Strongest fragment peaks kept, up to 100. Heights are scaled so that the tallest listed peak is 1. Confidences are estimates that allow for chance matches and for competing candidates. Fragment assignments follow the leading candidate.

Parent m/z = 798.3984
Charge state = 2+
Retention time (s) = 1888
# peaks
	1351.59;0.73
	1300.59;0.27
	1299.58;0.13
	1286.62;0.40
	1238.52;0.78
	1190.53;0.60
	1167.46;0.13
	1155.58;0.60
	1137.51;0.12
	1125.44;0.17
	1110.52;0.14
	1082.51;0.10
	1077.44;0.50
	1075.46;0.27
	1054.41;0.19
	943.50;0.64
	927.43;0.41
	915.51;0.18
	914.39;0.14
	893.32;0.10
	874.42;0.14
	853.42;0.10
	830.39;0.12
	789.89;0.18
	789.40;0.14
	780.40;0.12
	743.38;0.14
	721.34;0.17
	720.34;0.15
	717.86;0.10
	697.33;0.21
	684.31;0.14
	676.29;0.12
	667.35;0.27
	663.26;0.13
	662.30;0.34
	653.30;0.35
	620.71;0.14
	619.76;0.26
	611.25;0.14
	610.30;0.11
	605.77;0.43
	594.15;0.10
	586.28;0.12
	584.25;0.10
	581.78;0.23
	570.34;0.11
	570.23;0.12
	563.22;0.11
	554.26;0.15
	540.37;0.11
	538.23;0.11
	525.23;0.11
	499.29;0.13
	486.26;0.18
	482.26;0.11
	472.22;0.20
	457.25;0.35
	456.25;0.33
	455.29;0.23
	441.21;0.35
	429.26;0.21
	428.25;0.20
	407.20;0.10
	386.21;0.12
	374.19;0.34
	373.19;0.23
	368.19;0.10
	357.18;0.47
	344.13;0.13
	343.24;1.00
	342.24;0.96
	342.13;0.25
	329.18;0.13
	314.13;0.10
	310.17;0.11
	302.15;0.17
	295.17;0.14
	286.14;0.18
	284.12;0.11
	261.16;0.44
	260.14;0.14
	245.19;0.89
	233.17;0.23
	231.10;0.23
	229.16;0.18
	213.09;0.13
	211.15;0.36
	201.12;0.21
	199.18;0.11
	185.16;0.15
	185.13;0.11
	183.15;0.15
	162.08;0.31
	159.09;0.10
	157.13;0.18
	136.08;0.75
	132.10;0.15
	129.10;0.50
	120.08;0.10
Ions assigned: 310.17: y2 +KY, 441.21: y3 +M, 653.30: y5 +PD, 853.42: y7 +SL, 743.38: b6, 943.50: b8 +SL, 1155.58: b10 +PD, 1286.62: b11 +M, 538.23: y4-H2O, 1082.51: y9-NH3, 407.20: b7-NH3²⁺, 915.51: a8, 789.40: p-H2O²⁺, 789.89: p-NH3²⁺, 120.08: F immonium, 136.08: Y immonium
Interpretation: ERNPVFSLPDMKY, probable, 90%
Modifications: none
Elemental formula: C72H110N18O21S
Explained intensity: 18%
Residues the ladder does not order: E1-F6, S7-L8, P9-D10, K12-Y13

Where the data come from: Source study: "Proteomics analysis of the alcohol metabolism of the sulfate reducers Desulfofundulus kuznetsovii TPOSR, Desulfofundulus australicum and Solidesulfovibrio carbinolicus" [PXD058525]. Experimental condition: organism: Desulfofundulus kuznetsovii; strain: TPOSR; material: cells; genotype: wild type; treatment: electron donor: butanol; dose: 5 mM; medium: sulfate basal medium with cobalt and vitamin B12; time: mid-exponential phase; setting: 55 °C. Proteins were cut into peptides with trypsin. Precursors were fragmented using HCD; instrument: Orbitrap Exploris 480.